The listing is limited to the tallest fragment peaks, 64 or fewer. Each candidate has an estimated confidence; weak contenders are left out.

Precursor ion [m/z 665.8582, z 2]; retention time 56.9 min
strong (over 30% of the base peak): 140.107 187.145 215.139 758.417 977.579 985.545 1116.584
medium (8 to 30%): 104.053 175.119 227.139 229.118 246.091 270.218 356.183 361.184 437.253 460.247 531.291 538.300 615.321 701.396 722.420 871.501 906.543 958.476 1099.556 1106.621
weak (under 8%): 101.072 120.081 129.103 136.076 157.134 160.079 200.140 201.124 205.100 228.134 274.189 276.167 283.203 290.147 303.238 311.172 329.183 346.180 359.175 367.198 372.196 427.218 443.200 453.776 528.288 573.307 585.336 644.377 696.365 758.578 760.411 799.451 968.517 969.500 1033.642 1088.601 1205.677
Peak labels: 290.147 is y2, 361.184 is y3, 531.291 is y5, 644.377 is y6, 701.396 is y7, 758.417 is y8, 871.501 is y9, 985.545 is y10, 1116.584 is y11, 215.139 is b2, 346.180 is b3, 573.307 is b5, 968.517 is y10-NH3, 1099.556 is y11-NH3, 443.200 is b4-NH3, 187.145 is a2, 200.140 is int NL-CO, 228.134 is int NL, 246.091 is int MN, 359.175 is int LMN, 104.053 is immonium M
Best hit: TLMNLGGLAVARD, 90%
Modifications: none
Precursor mass error: -4.2 ppm
Bonds covered: 9 of 12
Organism: Homo sapiens
Cleavage: one end was not made by the enzyme

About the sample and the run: The sample comes from Homo sapiens. Sample details: strain: U2OS; material: cells (histone gel bands from total extract). Protease used: trypsin. Acquisition details: instrument Q Exactive HF, fragmentation HCD.